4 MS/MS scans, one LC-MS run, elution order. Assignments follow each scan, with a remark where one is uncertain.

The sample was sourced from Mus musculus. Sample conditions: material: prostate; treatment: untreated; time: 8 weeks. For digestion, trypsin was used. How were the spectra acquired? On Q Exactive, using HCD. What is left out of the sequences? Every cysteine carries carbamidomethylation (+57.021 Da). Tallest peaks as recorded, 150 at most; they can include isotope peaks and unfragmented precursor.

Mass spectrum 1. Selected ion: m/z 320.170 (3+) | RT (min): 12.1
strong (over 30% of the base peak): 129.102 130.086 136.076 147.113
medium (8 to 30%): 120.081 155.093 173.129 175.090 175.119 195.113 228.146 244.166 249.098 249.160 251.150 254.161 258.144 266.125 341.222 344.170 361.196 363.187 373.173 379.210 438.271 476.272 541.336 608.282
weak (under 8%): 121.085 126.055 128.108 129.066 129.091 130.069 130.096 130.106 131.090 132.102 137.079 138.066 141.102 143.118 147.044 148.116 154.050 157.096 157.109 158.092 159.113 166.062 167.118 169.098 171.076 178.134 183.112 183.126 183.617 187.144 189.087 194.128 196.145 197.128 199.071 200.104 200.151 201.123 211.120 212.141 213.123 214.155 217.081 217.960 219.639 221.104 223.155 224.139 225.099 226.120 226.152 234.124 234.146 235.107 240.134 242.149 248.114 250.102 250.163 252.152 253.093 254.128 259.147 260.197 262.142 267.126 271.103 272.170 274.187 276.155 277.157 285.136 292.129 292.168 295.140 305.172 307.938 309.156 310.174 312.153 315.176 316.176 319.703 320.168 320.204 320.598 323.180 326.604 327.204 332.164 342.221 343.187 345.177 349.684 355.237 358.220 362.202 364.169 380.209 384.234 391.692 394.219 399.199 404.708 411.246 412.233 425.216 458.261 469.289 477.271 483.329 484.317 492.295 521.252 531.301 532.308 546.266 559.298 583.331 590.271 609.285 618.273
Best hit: no confident match

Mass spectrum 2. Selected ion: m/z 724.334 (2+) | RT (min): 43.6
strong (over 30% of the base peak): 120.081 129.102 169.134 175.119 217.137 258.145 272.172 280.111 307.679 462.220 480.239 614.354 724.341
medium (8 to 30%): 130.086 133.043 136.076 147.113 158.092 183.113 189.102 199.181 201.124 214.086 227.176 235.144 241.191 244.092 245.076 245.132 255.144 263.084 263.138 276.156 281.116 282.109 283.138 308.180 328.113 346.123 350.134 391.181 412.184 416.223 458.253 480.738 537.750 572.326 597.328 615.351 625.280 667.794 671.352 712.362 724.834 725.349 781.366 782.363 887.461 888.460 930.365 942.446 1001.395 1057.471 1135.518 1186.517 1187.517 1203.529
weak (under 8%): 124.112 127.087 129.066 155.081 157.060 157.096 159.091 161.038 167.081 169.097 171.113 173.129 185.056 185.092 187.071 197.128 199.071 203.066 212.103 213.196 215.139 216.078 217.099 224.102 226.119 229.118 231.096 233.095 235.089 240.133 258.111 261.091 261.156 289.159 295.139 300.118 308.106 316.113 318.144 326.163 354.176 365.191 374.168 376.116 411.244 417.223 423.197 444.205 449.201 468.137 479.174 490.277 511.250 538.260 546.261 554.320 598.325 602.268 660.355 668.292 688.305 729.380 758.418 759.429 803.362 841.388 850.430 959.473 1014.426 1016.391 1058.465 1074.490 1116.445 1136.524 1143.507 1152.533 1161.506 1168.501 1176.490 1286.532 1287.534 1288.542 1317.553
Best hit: none found

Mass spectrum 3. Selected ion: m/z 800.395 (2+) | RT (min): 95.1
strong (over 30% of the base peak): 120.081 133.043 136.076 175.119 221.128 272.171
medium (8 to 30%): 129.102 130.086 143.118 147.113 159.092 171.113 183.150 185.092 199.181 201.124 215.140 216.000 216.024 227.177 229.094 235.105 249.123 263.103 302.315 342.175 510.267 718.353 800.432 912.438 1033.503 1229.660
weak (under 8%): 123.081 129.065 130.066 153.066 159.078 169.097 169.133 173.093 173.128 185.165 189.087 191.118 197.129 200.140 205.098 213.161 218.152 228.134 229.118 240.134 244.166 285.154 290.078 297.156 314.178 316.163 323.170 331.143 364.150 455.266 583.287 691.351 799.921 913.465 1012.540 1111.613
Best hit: not identified

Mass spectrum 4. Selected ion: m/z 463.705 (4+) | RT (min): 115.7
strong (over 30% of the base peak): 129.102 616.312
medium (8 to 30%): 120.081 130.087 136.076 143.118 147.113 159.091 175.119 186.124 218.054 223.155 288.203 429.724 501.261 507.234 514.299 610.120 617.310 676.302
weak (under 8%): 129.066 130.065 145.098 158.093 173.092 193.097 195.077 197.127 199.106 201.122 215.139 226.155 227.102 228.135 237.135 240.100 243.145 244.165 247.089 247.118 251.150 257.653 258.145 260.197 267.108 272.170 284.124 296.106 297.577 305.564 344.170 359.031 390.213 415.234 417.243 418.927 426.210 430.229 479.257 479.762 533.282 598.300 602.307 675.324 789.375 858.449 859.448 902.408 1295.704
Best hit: unidentified